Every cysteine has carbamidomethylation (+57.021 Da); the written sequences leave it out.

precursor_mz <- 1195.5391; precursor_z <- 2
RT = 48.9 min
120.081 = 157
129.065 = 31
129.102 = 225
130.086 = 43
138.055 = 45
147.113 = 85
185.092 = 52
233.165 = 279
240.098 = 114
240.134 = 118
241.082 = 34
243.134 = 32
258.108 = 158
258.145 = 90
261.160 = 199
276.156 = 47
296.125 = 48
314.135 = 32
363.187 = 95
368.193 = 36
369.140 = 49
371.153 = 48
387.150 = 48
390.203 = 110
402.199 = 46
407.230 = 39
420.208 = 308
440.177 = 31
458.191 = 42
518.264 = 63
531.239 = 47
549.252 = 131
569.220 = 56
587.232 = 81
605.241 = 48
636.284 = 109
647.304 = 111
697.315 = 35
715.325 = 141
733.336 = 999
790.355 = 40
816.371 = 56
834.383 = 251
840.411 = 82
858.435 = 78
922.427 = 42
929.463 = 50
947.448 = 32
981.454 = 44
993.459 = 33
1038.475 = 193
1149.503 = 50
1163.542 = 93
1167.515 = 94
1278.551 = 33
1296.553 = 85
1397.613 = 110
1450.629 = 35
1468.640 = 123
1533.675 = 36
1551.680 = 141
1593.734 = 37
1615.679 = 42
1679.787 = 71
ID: FLEQEKM[Oxidation]ATEEGFTPSEGSEK 99%
Calculated monoisotopic mass: 2389.0631 Da
Precursor error: +0.2 ppm
Explained intensity: 88%
Bonds covered: 19 of 20
Protein match: Flagellar filament outer layer protein (flaA, Q73M00)
Protein positions: 326-346
Protein's organism: Treponema denticola
Labelled peaks:
120.081 = 157 [imm. F]
129.065 = 31 [unassigned]
129.102 = 225 [y1-H2O]
130.086 = 43 [y1-NH3]
138.055 = 45 [unassigned]
147.113 = 85 [y1]
185.092 = 52 [PS internal]
233.165 = 279 [a2]
240.098 = 114 [EQ-H2O internal]
240.134 = 118 [unassigned]
241.082 = 34 [unassigned]
243.134 = 32 [LE internal]
258.108 = 158 [EQ internal]
258.145 = 90 [y2-H2O]
261.160 = 199 [b2]
276.156 = 47 [y2]
296.125 = 48 [PSE-H2O internal]
314.135 = 32 [PSE internal]
363.187 = 95 [y3]
368.193 = 36 [unassigned]
369.140 = 49 [EQE-H2O internal]
371.153 = 48 [PSEG internal]
387.150 = 48 [EQE internal]
390.203 = 110 [b3]
402.199 = 46 [y4-H2O]
407.230 = 39 [unassigned]
420.208 = 308 [y4]
440.177 = 31 [unassigned]
458.191 = 42 [PSEGS internal]
518.264 = 63 [b4]
531.239 = 47 [y5-H2O]
549.252 = 131 [y5]
569.220 = 56 [unassigned]
587.232 = 81 [PSEGSE internal]
605.241 = 48 [unassigned]
636.284 = 109 [y6]
647.304 = 111 [b5]
697.315 = 35 [unassigned]
715.325 = 141 [y7-H2O]
733.336 = 999 [y7]
790.355 = 40 [unassigned]
816.371 = 56 [y8-H2O]
834.383 = 251 [y8]
840.411 = 82 [unassigned]
858.435 = 78 [b7-CH4SO]
922.427 = 42 [b7]
929.463 = 50 [unassigned]
947.448 = 32 [unassigned]
981.454 = 44 [y9]
993.459 = 33 [unassigned]
1038.475 = 193 [y10]
1149.503 = 50 [y11-H2O]
1163.542 = 93 [precursor-CH4SO²⁺]
1167.515 = 94 [y11]
1278.551 = 33 [y12-H2O]
1296.553 = 85 [y12]
1397.613 = 110 [y13]
1450.629 = 35 [y14-H2O]
1468.640 = 123 [y14]
1533.675 = 36 [unassigned]
1551.680 = 141 [y15-CH4SO]
1593.734 = 37 [b14-CH4SO]
1615.679 = 42 [y15]
1679.787 = 71 [y16-CH4SO]

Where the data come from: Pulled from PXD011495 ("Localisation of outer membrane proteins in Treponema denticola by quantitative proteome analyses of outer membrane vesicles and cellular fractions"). The sample was obtained from Treponema denticola ATCC 35405. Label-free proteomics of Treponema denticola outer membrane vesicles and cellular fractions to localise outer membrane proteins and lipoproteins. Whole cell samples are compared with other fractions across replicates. Recorded for this sample: strain: ATCC 35405. Cleaved with trypsin. The peptides were measured on Q Exactive.